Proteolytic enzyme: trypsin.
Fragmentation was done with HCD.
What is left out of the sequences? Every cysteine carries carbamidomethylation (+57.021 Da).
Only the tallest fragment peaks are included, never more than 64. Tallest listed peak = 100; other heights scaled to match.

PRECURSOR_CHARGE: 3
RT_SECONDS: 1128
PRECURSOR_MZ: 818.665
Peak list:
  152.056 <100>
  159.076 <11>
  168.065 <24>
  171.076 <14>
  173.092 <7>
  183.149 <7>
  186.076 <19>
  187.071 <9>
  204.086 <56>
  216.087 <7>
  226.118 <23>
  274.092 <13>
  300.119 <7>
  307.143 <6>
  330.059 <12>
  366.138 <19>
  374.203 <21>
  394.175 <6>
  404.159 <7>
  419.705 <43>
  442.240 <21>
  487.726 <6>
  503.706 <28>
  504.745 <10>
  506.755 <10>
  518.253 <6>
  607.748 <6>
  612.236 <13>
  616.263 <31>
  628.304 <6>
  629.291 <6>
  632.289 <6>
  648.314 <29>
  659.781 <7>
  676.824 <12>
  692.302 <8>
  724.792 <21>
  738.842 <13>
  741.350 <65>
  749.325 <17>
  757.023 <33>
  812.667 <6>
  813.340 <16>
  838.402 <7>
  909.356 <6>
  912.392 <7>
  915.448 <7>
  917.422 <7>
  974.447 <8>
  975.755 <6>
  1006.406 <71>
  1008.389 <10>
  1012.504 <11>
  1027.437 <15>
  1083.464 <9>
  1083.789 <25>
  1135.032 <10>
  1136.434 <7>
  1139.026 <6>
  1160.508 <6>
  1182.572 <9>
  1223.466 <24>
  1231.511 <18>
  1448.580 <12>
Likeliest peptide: CKDIDECSQSPQPCGPNSSCK
Estimated confidence: 0.99
Modified residues: only the fixed ones
Matched intensity: 28%
Bond coverage: 9 of 20
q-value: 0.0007
Interpreted peaks: 307.143 = y2 +CK | 394.175 = y3 +S | 692.302 = y6 +PNS | 749.325 = y7 +G | 909.356 = y8 +C | 1006.406 = y9 +P | 503.706 = y9^2 | 1231.511 = y11 +PQ | 616.263 = y11^2 | 659.781 = y12^2 +S | 404.159 = b3 +CKD | 1136.434 = b9 | 1223.466 = b10 +S | 612.236 = b10^2 | 1448.580 = b12 +PQ | 724.792 = b12^2 | 607.748 = y11-NH3^2 | 812.667 = prec-H2O^3